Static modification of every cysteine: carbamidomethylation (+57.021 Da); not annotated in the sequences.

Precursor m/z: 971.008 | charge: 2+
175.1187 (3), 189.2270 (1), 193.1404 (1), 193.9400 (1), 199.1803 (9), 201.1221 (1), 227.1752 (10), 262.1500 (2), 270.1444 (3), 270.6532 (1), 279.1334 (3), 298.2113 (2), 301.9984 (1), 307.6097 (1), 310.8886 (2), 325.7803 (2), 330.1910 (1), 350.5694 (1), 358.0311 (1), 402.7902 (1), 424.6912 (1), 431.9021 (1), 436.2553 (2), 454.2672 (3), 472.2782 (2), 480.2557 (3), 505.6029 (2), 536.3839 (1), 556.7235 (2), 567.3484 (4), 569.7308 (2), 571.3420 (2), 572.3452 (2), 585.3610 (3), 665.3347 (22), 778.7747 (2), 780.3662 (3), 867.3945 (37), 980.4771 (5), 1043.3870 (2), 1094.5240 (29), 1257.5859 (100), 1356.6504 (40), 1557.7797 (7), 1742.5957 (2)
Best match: ILASSLVYNISDGQFASR
Match probability: 0.99
Elemental formula: C86H137N23O28
Share of listed intensity explained: 85%
Bond coverage: 13 of 17
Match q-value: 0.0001
Protein: HECT domain E3 ubiquitin protein ligase 4 (Hectd4, E9Q2E4)
Residues: 566-583
Protein's organism: Mus musculus
Neutral mass: 1940.001 Da
Stretches of unproven order: G13-Q14, F15-A16
Explained peaks: [(175.1187, "y1"), (199.1803, "a2"), (201.1221, "int(SL)"), (227.1752, "b2"), (262.1500, "y2"), (298.2113, "b3"), (454.2672, "b5-H2O"), (472.2782, "b5"), (480.2557, "y4"), (567.3484, "b6-H2O"), (585.3610, "b6"), (665.3347, "y6"), (780.3662, "y7"), (867.3945, "y8"), (980.4771, "y9"), (1094.5240, "y10"), (1257.5859, "y11"), (1356.6504, "y12")]

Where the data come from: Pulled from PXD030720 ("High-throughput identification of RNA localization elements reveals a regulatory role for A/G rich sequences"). Organism: Mus musculus. Conditions of this sample: material: RNA pull-down eluate from differentiated neuronal cell lysate; extract: desthiobiotinylated RNA affinity purification. Proteins were subjected to digestion with trypsin. MS/MS acquired on Q Exactive HF. Processing: isotope clusters collapsed and converted to charge 1; other peaks left as measured.